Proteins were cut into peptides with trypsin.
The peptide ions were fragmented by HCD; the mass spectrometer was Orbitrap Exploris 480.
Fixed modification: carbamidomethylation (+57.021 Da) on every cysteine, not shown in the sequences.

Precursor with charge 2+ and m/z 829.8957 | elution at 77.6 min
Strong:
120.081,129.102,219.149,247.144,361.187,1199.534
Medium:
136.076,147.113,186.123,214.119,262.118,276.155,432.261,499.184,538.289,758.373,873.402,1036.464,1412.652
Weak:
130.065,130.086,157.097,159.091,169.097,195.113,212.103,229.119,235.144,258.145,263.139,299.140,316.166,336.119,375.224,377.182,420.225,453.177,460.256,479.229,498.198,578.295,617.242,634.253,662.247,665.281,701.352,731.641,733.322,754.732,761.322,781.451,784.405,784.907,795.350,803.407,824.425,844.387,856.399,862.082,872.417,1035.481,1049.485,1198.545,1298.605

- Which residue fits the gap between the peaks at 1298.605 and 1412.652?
  Gap of 114.047 observed, consistent with residue mass 114.043 for asparagine (N).

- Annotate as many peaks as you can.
  immonium F 120.081
y_1-H2O 129.102
y_1-NH3 130.086
immonium Y 136.076
y_1 147.113
internal-NV-CO 186.123
internal-NV 214.119
a_2 219.149
internal-VE 229.119
internal-VY-CO 235.144
b_2 247.144
y_2-H2O 258.145
internal-FN 262.118
internal-VY 263.139
y_2 276.155
internal-YN[Deamidated]G 336.119
b_3 361.187
y_3 375.224
internal-NVY 377.182
a_4 432.261
b_4 460.256
internal-YYN[Deamidated]G 499.184
y_4 538.289
y_5 701.352
y_6 758.373
y_7 873.402
y_8 1036.464
y_9 1199.534
y_10 1298.605
y_11 1412.652

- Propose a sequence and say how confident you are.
  VFNVYYN[Deamidated]GYYVEK, probability 0.90

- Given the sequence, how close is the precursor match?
  Taking 829.8905 as the calculated m/z, the error equals +6.3 ppm.

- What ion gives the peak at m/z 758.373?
  That's y_6 at m/z 758.373, in other words the last 6 residues (GYYVEK), charge 1+.